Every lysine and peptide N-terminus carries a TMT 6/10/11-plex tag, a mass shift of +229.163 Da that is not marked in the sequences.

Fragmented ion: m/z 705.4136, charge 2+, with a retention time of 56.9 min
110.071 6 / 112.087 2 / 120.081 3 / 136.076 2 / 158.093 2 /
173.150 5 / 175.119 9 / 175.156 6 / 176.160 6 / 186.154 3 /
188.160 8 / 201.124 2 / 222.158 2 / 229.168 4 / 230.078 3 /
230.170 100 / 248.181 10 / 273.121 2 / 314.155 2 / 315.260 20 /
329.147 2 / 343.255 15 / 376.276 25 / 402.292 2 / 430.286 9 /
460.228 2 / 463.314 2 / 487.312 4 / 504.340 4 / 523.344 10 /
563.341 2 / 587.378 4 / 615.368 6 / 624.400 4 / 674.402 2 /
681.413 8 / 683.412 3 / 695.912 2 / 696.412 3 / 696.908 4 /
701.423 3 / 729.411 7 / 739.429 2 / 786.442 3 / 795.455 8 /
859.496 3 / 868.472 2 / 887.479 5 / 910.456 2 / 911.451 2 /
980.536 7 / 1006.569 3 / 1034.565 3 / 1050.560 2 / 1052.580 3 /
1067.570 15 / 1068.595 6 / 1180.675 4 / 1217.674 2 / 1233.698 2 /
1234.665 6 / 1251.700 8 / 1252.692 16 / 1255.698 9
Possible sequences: {"ISGQNGTFK": "confident"}
Precursor mass error: +3.3 ppm; Intensity explained: 59%; From protein: Serine/threonine-protein kinase VRK2 (VRK2, Q86Y07); Neutral mass: 1408.813 Da
Peak identities:
120.081,immonium F
230.170,cleaved tag
273.121,internal-SGQ
315.260,a1
343.255,b1
376.276,y1
402.292,a2
430.286,b2
487.312,b3
523.344,y2
615.368,b4
624.400,y3
681.413,y4
696.412,p-H2O^2
696.908,p-H2O^2 iso1
729.411,b5
795.455,y5
887.479,b7
980.536,y7
1067.570,y8

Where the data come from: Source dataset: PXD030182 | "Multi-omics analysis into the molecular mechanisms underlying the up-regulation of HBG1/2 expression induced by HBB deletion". The sample analysed here came from Homo sapiens. FASP trypsin digestion, 6-plex TMT labelling, HPLC peptide fractionation, TiO2 phosphopeptide enrichment; nano-LC (EASY-nLC 1000) C18 gradient with formic acid/acetonitrile, Orbitrap Exploris 480, DDA top-15 HCD. Recorded for this sample: strain: HUDEP2; material: cells; mixed conditions: wild type and HBB knockout. Proteins were digested with trypsin. Acquired with HCD fragmentation.